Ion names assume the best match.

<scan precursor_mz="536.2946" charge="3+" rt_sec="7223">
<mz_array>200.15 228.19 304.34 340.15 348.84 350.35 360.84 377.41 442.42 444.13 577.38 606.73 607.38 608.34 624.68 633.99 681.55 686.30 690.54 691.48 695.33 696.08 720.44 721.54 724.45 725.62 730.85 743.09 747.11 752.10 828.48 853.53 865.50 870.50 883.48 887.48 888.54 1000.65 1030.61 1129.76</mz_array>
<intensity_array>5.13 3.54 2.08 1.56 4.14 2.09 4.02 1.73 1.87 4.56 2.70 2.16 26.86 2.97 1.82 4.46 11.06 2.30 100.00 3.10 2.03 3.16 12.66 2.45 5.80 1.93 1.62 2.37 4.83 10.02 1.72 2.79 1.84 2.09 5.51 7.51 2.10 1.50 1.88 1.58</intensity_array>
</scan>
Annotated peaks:
a2: 200.15
y5^2: 304.34
y6^2: 360.84
b7^2: 444.13
b5: 577.38
y5: 607.38
y5 13C: 608.34
y10^2: 633.99
b11^2 or y11-18^2: 681.55
y11^2: 690.54
y6: 720.44
y6 13C: 721.54
b6: 724.45
b6 13C: 725.62
y12^2: 747.11
b7-17: 870.50
y7: 883.48
b7: 887.48
b7 13C: 888.54
b8: 1000.65
y8: 1030.61
Putative peptide: NLIHVFYLTEMVK - 0.99
Modified residues: none
Formula: C76H119N17O19S
Theoretical neutral mass: 1605.8589 Da
Precursor error: +1.9 ppm
Bonds covered: 7 of 12
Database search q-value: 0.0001
Observed mass: 1605.862 Da
Order not shown by the fragments: H4-V5, T9-K13

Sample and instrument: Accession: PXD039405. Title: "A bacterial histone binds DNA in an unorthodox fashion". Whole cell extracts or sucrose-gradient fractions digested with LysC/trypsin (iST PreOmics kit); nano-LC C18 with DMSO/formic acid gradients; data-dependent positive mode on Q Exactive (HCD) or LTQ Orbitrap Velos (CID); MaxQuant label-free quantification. The sample: organism: Bdellovibrio bacteriovorus; material: cells; extract: sucrose gradient top fraction (soluble cytosolic proteins); method: LTQ Orbitrap Velos, CID, 120 min stepped gradient. The sample was digested using trypsin. Note that fragmentation was by CID. Fragment tolerance: 0.5 m/z.